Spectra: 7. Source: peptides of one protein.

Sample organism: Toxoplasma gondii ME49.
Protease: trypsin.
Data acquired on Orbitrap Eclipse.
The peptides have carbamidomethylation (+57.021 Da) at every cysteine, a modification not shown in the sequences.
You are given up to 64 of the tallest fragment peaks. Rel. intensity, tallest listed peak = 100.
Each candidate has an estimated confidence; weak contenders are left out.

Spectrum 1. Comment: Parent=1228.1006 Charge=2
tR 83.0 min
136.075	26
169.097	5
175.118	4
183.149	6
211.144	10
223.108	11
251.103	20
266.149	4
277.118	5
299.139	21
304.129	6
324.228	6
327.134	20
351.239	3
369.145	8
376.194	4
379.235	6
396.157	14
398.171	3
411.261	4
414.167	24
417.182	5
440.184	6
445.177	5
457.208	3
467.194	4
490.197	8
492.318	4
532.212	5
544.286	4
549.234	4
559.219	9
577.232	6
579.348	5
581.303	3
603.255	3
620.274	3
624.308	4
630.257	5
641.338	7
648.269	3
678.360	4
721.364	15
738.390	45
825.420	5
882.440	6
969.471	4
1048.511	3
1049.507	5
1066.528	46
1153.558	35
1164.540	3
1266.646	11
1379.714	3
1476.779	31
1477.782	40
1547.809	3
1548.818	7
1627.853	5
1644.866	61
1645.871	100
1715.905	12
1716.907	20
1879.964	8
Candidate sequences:
- SYYYYAPAPLLSPSGSPPPAGGSR: 0.99
Peak labels:
136.075 immonium Y
169.097 int AP
175.118 y1
183.149 int PL-CO
211.144 int PL
223.108 a2
251.103 b2
266.149 int PAP
299.139 int YY-CO
324.228 int PLL
327.134 int YY
376.194 y4
379.235 int PAPL
396.157 b3-H2O
398.171 int YYA
411.261 int PLLS
414.167 b3
490.197 int YYY
492.318 int PAPLL
544.286 y6
549.234 a4
559.219 b4-H2O
577.232 b4
579.348 int PAPLLS
624.308 y7-NH3
641.338 y7
721.364 y8-NH3
738.390 y8
825.420 y9
882.440 y10
969.471 y11
1048.511 y12-H2O
1049.507 y12-NH3
1066.528 y12
1153.558 y13
1266.646 y14
1379.714 y15
1476.779 y16
1477.782 y16 isotope
1547.809 y17
1627.853 y18-NH3
1644.866 y18
1645.871 y18 isotope
1715.905 y19
1716.907 y19 isotope

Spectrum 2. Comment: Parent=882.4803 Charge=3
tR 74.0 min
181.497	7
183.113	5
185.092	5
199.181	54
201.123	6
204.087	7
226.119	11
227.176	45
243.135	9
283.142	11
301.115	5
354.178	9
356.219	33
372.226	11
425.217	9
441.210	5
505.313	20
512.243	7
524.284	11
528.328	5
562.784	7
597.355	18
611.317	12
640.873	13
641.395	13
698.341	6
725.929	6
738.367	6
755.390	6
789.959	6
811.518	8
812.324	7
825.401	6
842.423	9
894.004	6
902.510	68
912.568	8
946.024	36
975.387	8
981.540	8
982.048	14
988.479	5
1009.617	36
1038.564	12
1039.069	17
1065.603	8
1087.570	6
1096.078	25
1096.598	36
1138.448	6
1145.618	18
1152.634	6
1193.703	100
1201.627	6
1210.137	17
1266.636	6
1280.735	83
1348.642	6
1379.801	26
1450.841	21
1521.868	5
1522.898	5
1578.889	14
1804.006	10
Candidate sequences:
- LLEVDNASPQGAAVSPSPTGILRPAGK: 0.99
Peak labels:
185.092 int SP
199.181 a2
226.119 int PQ
227.176 b2
243.135 int LE
283.142 int PQG
301.115 int DNA
354.178 int PQGA
356.219 b3
372.226 y4
425.217 int PQGAA
505.313 y10 2+
524.284 int PQGAAV
528.328 y5
597.355 y12 2+
640.873 y13 2+
725.929 y15 2+
738.367 b7-NH3
755.390 b7
789.959 y17 2+
811.518 y8
825.401 b8-NH3
842.423 b8
894.004 y19-NH3 2+
902.510 y19 2+
912.568 y9
946.024 y20 2+
981.540 y21 2+
982.048 y21 2+ isotope
1009.617 y10
1038.564 y22 2+
1039.069 y22 2+ isotope
1087.570 y23-NH3 2+
1096.078 y23 2+
1145.618 y24 2+
1193.703 y12
1201.627 y25-NH3 2+
1210.137 y25 2+
1266.636 b13
1280.735 y13
1379.801 y14
1450.841 y15
1521.868 y16
1578.889 y17
1804.006 y19

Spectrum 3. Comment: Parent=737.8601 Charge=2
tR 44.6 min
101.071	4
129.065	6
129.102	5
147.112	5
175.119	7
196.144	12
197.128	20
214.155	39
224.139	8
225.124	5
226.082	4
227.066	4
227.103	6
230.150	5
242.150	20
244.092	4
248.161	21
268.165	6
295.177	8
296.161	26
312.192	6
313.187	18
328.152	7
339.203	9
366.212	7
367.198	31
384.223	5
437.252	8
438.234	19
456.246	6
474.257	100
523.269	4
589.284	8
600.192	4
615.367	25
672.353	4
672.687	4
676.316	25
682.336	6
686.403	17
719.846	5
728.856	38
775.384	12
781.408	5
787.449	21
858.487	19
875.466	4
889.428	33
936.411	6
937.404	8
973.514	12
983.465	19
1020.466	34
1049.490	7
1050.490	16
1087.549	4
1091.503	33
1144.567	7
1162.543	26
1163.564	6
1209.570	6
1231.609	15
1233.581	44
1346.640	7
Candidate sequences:
- QLAAAMNVSDPETK: 0.90
Peak labels:
101.071 a1
129.102 y1-H2O
147.112 y1
214.155 a2
224.139 b2-H2O
225.124 b2-NH3
227.103 int PE
230.150 y2-H2O
242.150 b2
248.161 y2
295.177 b3-H2O
296.161 b3-NH3
313.187 b3
328.152 int PET
366.212 b4-H2O
367.198 b4-NH3
384.223 b4
437.252 b5-H2O
438.234 b5-NH3
456.246 y4-H2O
474.257 y4
589.284 y5
676.316 y6
682.336 b7-H2O
728.856 precursor-H2O 2+
775.384 y7
781.408 b8-H2O
889.428 y8
983.465 b10-H2O
1020.466 y9
1091.503 y10
1162.543 y11
1233.581 y12
Likely interfering peptide: QDSGNDATAPVMLR, charge 2, m/z 737.85; its peaks: y1 175.119, b2 244.092, y5 615.367, y6 686.403, y7 787.449, y8 858.487, y9 973.514, y12 1231.609, y13 1346.640

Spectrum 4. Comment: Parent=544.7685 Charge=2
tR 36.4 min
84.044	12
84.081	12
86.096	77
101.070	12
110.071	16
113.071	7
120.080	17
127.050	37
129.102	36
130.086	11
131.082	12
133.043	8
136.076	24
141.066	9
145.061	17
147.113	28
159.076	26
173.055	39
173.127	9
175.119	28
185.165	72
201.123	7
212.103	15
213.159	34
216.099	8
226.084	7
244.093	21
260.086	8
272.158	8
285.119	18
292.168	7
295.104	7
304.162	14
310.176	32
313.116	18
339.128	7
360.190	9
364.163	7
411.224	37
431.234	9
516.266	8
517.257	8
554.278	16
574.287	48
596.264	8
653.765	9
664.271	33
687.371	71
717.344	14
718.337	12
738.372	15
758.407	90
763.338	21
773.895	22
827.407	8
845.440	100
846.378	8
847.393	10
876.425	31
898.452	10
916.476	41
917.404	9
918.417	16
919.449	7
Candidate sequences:
- GDASALYTYK: 0.99
Peak labels:
84.081 immonium K-NH3
86.096 immonium L/I
129.102 y1-H2O
130.086 y1-NH3
131.082 int AS-CO
136.076 immonium Y
141.066 int AS-H2O
145.061 a2
147.113 y1
159.076 int AS
173.055 b2
216.099 a3
226.084 b3-H2O
244.093 b3
272.158 int SAL
292.168 y2-H2O
310.176 y2
313.116 b4-H2O
411.224 y3
574.287 y4
687.371 y5
758.407 y6
845.440 y7
916.476 y8

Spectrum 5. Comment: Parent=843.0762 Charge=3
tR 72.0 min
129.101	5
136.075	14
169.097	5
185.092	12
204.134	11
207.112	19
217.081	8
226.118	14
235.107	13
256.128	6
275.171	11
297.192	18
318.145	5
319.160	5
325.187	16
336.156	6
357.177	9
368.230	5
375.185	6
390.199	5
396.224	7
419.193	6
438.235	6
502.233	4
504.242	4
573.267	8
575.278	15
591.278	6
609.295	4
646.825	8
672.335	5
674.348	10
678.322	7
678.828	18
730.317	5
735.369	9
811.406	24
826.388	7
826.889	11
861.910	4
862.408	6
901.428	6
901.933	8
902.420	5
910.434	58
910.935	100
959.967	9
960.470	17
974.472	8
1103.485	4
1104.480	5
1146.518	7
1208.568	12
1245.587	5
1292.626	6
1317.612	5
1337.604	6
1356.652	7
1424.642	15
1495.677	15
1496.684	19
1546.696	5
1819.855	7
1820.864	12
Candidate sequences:
- AYTTTAVPAGVASESFYHVANDAGK: 0.99
Peak labels:
129.101 y1-H2O
136.075 immonium Y
169.097 int PA
204.134 y2
207.112 a2
217.081 int SE
226.118 int PAG
235.107 b2
275.171 y3
318.145 b3-H2O
325.187 int VPAG
336.156 b3
375.185 int TTTA
390.199 y4
396.224 int PAGVA
419.193 b4-H2O
504.242 y5
575.278 y6
591.278 b6-H2O
609.295 b6
674.348 y7
811.406 y8
826.388 y16 2+
826.889 y16 2+ isotope
861.910 y17 2+
862.408 y17 2+ isotope
901.428 y18-H2O 2+
901.933 y18-H2O 2+ isotope
910.434 y18 2+
910.935 y18 2+ isotope
959.967 y19 2+
960.470 y19 2+ isotope
974.472 y9
1208.568 y11
1337.604 y12
1424.642 y13
1495.677 y14
1496.684 y14 isotope
1819.855 y18
1820.864 y18 isotope

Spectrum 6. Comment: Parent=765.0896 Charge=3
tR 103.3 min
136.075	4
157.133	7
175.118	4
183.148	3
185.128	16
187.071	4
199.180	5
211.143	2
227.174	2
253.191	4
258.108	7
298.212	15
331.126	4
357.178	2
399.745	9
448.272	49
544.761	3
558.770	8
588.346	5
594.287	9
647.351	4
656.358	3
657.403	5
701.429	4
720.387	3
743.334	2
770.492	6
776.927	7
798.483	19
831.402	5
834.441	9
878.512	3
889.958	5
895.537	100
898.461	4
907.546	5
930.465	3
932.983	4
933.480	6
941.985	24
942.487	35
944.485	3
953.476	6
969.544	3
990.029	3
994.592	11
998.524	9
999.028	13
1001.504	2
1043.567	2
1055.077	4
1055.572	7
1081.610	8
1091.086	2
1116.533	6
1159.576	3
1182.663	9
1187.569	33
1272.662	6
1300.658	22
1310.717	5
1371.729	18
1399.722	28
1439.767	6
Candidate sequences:
- LALLSQDLEQTSSHLQQLLR: 0.99
Peak labels:
157.133 a2
175.118 y1
185.128 b2
298.212 b3
331.126 int SQD
647.351 y11-NH3 2+
657.403 y5
720.387 y12 2+
770.492 y6
776.927 y13 2+
834.441 y14 2+
889.958 y15-NH3 2+
898.461 y15 2+
907.546 y7
932.983 y16-H2O 2+
933.480 y16-NH3 2+
941.985 y16 2+
942.487 y16 2+ isotope
990.029 y17-NH3 2+
994.592 y8
998.524 y17 2+
999.028 y17 2+ isotope
1055.077 y18 2+
1055.572 y18 2+ isotope
1081.610 y9
1182.663 y10
1310.717 y11
1439.767 y12
Likely interfering peptide: DAAVDDRPLYALVPPLATLQR, charge 3, m/z 765.42; its peaks: b2 187.071, b3 258.108, b4 357.178, y5 588.346, y6 701.429, b7 743.334, y7 798.483, y8 895.537, b10 1116.533, b11 1187.569, b12 1300.658, b13 1399.722

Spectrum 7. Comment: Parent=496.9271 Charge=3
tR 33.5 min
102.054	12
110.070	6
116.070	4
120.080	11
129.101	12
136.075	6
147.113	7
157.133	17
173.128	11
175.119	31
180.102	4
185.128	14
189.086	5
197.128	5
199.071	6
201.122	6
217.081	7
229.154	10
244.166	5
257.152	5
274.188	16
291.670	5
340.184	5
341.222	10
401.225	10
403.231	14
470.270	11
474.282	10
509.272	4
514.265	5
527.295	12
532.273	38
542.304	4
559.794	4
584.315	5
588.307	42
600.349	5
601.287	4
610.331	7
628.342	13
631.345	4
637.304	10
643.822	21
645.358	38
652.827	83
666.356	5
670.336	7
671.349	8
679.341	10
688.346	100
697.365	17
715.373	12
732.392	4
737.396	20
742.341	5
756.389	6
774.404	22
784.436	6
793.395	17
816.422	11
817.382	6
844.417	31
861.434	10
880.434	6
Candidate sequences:
- RIAEGTSELEEVR: 0.99
Peak labels:
102.054 immonium E
175.119 y1
274.188 y2
403.231 y3
470.270 b4
514.265 y4-H2O
527.295 b5
532.273 y4
600.349 a6
601.287 y11-H2O 2+
610.331 b6-H2O
628.342 b6
645.358 y5
697.365 b7-H2O
715.373 b7
756.389 y6-H2O
774.404 y6
816.422 a8
844.417 b8
861.434 y7

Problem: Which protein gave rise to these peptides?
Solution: Uncharacterized protein (TGME49_230340, S8GB40).

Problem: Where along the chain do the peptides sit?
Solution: SYYYYAPAPLLSPSGSPPPAGGSR (248-271), AYTTTAVPAGVASESFYHVANDAGK (272-296), RIAEGTSELEEVR (387-399), QLAAAMNVSDPETK (498-511), LALLSQDLEQTSSHLQQLLR (666-685), LLEVDNASPQGAAVSPSPTGILRPAGK (827-853), GDASALYTYK (854-863).

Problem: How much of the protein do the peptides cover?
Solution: 133 of the 949 residues, or 14%.